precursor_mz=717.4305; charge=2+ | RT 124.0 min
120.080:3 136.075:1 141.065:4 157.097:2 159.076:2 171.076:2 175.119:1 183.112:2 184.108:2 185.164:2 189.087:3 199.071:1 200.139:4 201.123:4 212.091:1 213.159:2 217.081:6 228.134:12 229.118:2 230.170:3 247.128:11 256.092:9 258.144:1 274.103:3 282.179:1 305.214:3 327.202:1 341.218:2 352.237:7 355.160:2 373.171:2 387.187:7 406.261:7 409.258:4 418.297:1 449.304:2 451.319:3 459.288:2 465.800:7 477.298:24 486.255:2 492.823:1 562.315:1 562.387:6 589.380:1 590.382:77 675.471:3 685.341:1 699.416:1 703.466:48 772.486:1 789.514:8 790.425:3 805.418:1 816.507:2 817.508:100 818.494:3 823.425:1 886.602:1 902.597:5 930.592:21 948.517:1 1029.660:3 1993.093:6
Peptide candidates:
1. [TMTpro]-TALLNLVGTDL | 99%
Molecular formula: C58[13C]7H113N13[15N]2O20
Mass error: +0.2 ppm
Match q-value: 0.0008
Source protein: Annexin A8 (Anxa8, O35640)
Taxon: Mus musculus
Neutral mass: 1432.846 Da
Stretches of unproven order: G8-T9, D10-L11
Fragment assignments: 141.065 GT-H2O internal; 157.097 VG internal; 159.076 GT internal; 185.164 LV-CO internal; 189.087 TD-CO internal; 199.071 TD-H2O internal; 200.139 LN-CO internal; 213.159 LV internal; 217.081 TD internal; 228.134 LN internal; 229.118 y2-H2O; 247.128 y2; 256.092 GTD-H2O internal; 258.144 VGT internal; 274.103 GTD internal; 305.214 intact tag; 327.202 NLV internal; 341.218 LLN internal; 373.171 VGTD internal; 387.187 y4-H2O; 406.261 b1; 449.304 a2; 459.288 b2-H2O; 477.298 b2; 486.255 y5-H2O; 562.387 a3; 590.382 b3; 675.471 a4; 703.466 b4; 789.514 a5; 817.508 b5; 902.597 a6; 930.592 b6; 1029.660 b7

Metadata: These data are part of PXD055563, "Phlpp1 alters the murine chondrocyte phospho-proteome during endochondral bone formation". The sample originates from Mus musculus. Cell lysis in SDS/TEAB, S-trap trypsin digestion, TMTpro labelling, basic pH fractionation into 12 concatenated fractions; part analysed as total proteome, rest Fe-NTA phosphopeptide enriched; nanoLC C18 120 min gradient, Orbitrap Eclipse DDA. Conditions of this sample: material: chondrocytes; extract: total protein (unenriched); fraction: 02. Cleavage enzyme: trypsin.